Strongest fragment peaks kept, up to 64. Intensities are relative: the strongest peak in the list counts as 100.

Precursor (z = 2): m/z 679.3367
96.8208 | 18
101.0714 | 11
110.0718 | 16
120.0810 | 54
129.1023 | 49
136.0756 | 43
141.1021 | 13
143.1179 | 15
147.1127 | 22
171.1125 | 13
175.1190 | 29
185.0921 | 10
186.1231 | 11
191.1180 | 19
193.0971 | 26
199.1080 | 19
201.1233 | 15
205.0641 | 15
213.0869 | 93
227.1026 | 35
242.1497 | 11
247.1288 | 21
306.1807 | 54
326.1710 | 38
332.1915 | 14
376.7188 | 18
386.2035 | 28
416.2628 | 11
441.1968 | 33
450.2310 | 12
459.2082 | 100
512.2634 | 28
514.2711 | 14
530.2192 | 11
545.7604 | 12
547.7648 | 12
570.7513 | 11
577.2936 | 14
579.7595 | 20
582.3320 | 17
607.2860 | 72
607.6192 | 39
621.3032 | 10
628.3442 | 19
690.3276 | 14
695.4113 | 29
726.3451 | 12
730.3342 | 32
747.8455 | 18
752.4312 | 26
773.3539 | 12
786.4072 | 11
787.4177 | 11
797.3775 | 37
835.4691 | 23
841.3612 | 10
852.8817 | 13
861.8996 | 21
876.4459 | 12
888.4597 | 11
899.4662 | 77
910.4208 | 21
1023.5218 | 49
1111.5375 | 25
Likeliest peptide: KAE(+57.02)PVLGM(+15.99)PDLD
How sure: very low, 35%
Other candidates: K(+57.02)AEPVLGM(+15.99)PDLD [very low, 25%]; (+57.02)-KAEPVLGM(+15.99)PDLD [very low, 15%]
Observed mass: 1356.659 Da
Assignments (best match):
| m/z | ion |
|---|---|
| 459.21 | y(4) |
| 899.47 | b(8) |
| 326.17 | internal PDL |
| 441.20 | y(4)-H2O |
| 695.41 | b(6) |
| 386.20 | b(3) |
| 752.43 | b(7) |
| 1111.54 | b(10) |
| 835.47 | b(8)-CH4SO |
| 247.13 | y(2) |
| 376.72 | b(7)++ |
| 514.27 | internal PVLGM(+15.99) |
| 547.76 | b(10)-NH3++ |

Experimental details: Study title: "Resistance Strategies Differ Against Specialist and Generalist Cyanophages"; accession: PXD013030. Sample conditions: organism: Synechococcus; treatment: uninfected. The digesting enzyme was trypsin. Data were collected with HCD fragmentation on Q Exactive.